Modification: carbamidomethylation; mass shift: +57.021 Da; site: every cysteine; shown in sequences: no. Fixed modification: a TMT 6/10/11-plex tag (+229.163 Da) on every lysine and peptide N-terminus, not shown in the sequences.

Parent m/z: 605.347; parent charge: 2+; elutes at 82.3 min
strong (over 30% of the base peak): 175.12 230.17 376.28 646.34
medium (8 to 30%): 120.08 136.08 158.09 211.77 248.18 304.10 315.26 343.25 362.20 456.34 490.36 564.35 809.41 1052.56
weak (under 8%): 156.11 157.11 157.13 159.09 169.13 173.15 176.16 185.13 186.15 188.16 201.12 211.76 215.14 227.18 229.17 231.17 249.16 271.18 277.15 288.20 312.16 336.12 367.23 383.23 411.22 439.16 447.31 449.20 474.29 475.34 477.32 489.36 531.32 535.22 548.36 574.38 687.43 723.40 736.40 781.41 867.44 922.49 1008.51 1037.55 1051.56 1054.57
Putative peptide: LMGDYLLR
Chance of being right: 0.99
Mods: only the fixed ones
Elemental formula: C52[13C]4H93N12[15N]O14S
Calculated monoisotopic mass: 1208.6790 Da
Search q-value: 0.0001
Neutral mass: 1208.679 Da
Fragment assignments: y1 175.12 | y2 288.20 | y4 564.35 | y6 736.40 | y7 867.44 | b1 343.25 | b2 474.29 | b3 531.32 | b4 646.34 | b5 809.41 | b6 922.49 | y1-H2O 157.11 | y1-NH3 158.09 | y2-NH3 271.18 | a1 315.26 | a5 781.41 | MGD internal 304.10 | GDY internal 336.12 | GDYL internal 449.20 | immonium Y 136.08 | cleaved tag 230.17

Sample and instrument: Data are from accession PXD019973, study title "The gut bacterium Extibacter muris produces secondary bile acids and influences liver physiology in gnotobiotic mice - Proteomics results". The sample material stems from Mus musculus. Sample conditions: material: liver. Peptides were generated by digestion with trypsin. Instrument = Q Exactive HF.